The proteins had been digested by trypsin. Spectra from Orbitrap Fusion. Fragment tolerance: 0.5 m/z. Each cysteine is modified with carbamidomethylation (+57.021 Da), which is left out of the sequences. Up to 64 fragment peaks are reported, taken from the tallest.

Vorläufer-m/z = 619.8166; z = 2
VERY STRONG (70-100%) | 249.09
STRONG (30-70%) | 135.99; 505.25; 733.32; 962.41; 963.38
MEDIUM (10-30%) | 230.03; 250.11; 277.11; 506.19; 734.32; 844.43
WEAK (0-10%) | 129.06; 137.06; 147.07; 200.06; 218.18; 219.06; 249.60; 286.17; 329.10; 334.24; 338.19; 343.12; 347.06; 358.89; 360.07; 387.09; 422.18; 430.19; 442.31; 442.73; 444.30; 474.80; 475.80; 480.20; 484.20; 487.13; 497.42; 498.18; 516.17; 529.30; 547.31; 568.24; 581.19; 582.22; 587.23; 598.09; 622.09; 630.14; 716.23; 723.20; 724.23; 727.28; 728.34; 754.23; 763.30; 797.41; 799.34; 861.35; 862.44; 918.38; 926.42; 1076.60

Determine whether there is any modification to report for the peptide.
No.

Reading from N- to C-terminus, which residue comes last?
Lysine (K)

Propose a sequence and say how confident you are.
YITQLDGTEAK, very high

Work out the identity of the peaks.
147.07 y1, 218.18 y2, 347.06 y3, 505.25 y5, 733.32 y7, 861.35 y8, 962.41 y9, 277.11 b2, 506.19 b4, 129.06 y1-H2O, 200.06 y2-H2O, 329.10 y3-H2O, 430.19 y4-H2O, 487.13 y5-H2O, 844.43 y8-NH3, 360.07 b3-H2O, 249.09 a2, 963.38 y9 isotope

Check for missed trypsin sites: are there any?
Zero.

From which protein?
Chromosome segregation ATPase-like protein (Tery_1497, Q115P0), residues 325 to 335.

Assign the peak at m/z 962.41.
Ion: y9. m/z: 962.41. Corresponds to the last 9 residues (TQLDGTEAK), charge 1+.